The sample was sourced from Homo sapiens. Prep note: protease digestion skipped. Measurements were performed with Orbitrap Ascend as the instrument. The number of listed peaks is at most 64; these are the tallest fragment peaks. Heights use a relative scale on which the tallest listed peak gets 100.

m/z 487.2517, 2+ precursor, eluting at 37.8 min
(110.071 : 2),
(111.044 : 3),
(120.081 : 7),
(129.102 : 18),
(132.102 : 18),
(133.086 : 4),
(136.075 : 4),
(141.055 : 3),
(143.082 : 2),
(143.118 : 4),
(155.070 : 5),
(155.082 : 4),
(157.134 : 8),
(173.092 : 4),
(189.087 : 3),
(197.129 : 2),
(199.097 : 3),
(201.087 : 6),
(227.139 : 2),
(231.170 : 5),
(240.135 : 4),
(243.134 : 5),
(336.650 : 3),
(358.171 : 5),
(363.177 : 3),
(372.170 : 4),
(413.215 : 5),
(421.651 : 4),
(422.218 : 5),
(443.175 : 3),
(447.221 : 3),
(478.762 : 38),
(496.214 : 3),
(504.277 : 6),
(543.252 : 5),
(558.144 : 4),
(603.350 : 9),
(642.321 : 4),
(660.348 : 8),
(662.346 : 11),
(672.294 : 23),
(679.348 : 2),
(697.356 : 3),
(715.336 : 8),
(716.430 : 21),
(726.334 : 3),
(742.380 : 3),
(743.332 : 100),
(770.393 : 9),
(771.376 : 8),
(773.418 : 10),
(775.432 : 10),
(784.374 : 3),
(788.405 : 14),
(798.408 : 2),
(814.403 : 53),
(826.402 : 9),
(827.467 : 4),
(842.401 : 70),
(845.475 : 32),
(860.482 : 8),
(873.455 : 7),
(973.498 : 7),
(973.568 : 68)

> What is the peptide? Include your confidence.
AEGREEAVL, probability 99%

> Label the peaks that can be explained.
132.102 (y1), 173.092 (a2), 199.097 (b4-NH3^2), 201.087 (b2), 231.170 (y2), 336.650 (b6^2), 372.170 (b7^2), 543.252 (b5), 672.294 (b6), 715.336 (a7), 743.332 (b7), 773.418 (y7), 814.403 (a8), 842.401 (b8), 973.498 (precursor)